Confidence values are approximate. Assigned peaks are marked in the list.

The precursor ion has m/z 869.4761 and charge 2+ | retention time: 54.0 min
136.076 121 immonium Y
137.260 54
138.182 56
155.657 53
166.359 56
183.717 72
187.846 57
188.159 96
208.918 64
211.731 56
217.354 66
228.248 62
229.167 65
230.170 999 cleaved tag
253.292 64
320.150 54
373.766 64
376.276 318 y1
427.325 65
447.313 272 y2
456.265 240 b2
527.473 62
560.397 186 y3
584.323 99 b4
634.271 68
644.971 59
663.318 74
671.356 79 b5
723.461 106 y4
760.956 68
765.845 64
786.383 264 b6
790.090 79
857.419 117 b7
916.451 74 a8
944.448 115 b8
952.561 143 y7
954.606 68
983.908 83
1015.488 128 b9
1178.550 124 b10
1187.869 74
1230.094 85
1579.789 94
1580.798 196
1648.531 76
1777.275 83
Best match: [+229.1629]-PEGASDASAYLAK[+229.1629] (confidence 99%)
Modified residues: a TMT 6/10/11-plex tag on the N-terminus and a TMT 6/10/11-plex tag on K13
Calculated mass: 1736.9351 Da
Error: +1.5 ppm
Intensity explained: 60%
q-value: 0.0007
Measured neutral mass: 1736.938 Da

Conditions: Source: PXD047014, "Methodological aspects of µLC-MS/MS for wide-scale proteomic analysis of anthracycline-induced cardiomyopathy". The sample was taken from Oryctolagus cuniculus. The sample: strain: New Zealand White; material: left ventricular myocardium; tmt channels: daunorubicin-treated and saline control, 3 animals each. Peptides were produced with trypsin as the protease. MS2 spectra: HCD, acquired on Q Exactive.